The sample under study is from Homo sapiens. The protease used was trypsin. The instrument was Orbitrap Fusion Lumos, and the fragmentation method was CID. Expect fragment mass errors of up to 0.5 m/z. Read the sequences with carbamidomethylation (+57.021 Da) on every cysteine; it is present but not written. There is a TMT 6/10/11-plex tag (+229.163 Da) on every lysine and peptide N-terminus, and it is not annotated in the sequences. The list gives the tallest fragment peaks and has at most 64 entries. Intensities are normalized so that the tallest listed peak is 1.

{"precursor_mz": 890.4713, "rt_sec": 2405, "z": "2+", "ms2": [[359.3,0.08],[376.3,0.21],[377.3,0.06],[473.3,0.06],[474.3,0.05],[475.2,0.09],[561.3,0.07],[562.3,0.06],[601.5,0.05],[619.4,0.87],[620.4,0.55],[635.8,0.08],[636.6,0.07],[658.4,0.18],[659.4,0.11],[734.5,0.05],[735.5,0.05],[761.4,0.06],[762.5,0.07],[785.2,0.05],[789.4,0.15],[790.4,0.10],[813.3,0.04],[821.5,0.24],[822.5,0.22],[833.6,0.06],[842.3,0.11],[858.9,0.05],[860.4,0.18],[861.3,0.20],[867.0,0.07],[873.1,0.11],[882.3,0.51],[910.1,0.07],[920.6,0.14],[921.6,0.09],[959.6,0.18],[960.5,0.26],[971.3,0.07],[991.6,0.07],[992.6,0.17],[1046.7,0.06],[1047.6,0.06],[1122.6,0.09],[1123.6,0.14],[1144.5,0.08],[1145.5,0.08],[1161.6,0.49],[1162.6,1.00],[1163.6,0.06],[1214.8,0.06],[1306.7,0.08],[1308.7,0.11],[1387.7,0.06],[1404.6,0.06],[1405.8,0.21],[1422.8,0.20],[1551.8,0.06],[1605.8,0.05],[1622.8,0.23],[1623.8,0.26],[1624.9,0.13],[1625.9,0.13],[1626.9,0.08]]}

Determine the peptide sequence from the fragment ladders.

For the precursor at m/z 890.4713 in charge state 2+, the neutral mass is 1778.928 Da.

With water plus a proton (19.018) as the starting point, the y ladder from the C-terminus reads:
y1 376.3: +357.3 = K(+229.16)
y2 475.2: +98.9 = V
y4 619.4: +144.2 = a gap, perhaps G + S
y5 734.5: +115.1 = D
y6 821.5: +87.0 = S
y7 920.6: +99.1 = V
y8 991.6: +71.0 = A
y9 1122.6: +131.0 = M
From the last y ion up to MH+: 657.3 = a gap, perhaps A + K(+229.16), after taking off the terminal +229.16

The b series is read from the N-terminus and starts from a proton (1.007):
b1 359.3: +358.3 = E with the terminal +229.16
b2 473.3: +114.0 = N
b4 658.4: +185.1 = a gap, perhaps A + N, or G + Q
b5 789.4: +131.0 = M
b6 860.4: +71.0 = A
b7 959.6: +99.2 = V
b8 1046.7: +87.1 = S
b9 1161.6: +114.9 = D

From these steps alone: EN{185.1}MAVSD{144.2}VK.

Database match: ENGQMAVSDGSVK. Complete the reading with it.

The gap of 185.1 is GQ, calculated 185.080.
The gap of 144.2 is GS, calculated 144.053.
The whole peptide comes to 1778.924 Da, against 1778.928 measured.

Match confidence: 0.99
Labelled peaks: 376.3 is y1; 475.2 is y2; 619.4 is y4; 734.5 is y5; 821.5 is y6; 920.6 is y7; 991.6 is y8; 1122.6 is y9; 359.3 is b1; 473.3 is b2; 658.4 is b4; 789.4 is b5; 860.4 is b6; 959.6 is b7; 1046.7 is b8; 1161.6 is b9; 601.5 is y4-18; 1144.5 is b9-17; 1387.7 is b12-17; 761.4 is a5; 882.3 is precursor-17^2; 377.3 is y1 13C; 921.6 is y7 13C